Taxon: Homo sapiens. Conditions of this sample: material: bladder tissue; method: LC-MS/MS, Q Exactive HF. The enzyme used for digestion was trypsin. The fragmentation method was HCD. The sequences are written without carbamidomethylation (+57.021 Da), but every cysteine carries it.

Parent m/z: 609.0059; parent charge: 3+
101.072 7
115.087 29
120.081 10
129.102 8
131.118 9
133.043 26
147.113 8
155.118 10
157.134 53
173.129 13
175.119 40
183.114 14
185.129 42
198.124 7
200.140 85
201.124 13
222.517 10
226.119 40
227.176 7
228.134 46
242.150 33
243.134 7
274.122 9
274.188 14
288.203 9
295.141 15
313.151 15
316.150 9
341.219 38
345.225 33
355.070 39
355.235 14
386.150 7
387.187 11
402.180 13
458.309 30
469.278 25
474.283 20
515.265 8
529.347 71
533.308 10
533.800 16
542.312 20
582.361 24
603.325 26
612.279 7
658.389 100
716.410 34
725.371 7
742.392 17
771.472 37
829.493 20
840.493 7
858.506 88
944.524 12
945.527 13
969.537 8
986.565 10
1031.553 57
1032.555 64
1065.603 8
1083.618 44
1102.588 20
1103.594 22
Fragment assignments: Q immonium (101.072) | C(cam) immonium (133.043) | AL-CO internal (157.134) | SL-CO internal (173.129) | y1+ (175.119) | SL-H2O internal (183.114) | AL internal (185.129) | PQ-CO internal (198.124) | a2+ (200.140) | SL internal (201.124) | PQ internal (226.119) | LL internal (227.176) | b2+ (228.134) | LQ internal (242.150) | LE internal (243.134) | LC internal (274.122) | y2+ (274.188) | PQS-H2O internal (295.141) | PQS internal (313.151) | b3+ (341.219) | y3+ (345.225) | LLQ internal (355.235) | CPQ internal (386.150) | QLC internal (402.180) | y4+ (458.309) | b4+ (469.278) | LQLC internal (515.265) | y5+ (529.347) | y10-H2O++ (533.308) | y10-NH3++ (533.800) | y10++ (542.312) | b5+ (582.361) | precursor-NH3+++ (603.325) | y6+ (658.389) | b6-NH3+ (725.371) | b6+ (742.392) | y7+ (771.472) | y8-H2O+ (840.493) | y8+ (858.506) | y9-NH3+ (969.537) | y9+ (986.565) | y10-H2O+ (1065.603) | y10+ (1083.618)
Hits:
* NLLQLCPQSLEALAVR (prob. 99%)
Mods: only the fixed ones | Calculated monoisotopic mass: 1823.9928 Da | Cleavages seen: 14 of 15